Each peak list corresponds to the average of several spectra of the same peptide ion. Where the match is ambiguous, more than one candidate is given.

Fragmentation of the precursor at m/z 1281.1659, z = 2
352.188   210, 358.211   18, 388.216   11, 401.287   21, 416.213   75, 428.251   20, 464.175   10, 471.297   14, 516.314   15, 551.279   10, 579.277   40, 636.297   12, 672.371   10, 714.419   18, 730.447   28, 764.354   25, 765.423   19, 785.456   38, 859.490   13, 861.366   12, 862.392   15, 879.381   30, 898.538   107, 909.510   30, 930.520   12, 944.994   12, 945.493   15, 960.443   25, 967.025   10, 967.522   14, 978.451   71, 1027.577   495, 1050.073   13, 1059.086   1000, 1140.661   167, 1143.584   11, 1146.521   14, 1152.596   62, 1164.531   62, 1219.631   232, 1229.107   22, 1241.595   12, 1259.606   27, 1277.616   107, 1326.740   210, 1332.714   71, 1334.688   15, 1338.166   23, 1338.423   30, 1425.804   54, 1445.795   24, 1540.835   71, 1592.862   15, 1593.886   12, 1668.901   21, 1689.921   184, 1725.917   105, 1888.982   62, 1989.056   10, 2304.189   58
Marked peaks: y3 = 401.287; y4 = 516.314; y6 = 730.447; y7 = 859.490; y8 = 930.520; y9 = 1027.577; y10 = 1140.661; y11 = 1326.740; y12 = 1425.804; y13 = 1540.835; y14 = 1668.901; y15 = 1725.917; y16 = 1888.982; y16^2 = 944.994; y20 = 2304.189; y20^2 = 1152.596; y20-H2O^2 = 1143.584; STQV internal = 416.213; YGQD internal = 464.175; y16^2+i = 945.493
Best candidate: EKSTQVYGQDVWLPAETLDLIR [99%]
Modifications: none
Calculated monoisotopic mass: 2560.3173 Da
Bond coverage: 14 of 21
Organism: Escherichia coli

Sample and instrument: The sample was sourced from Escherichia coli. Peptides were fragmented with HCD.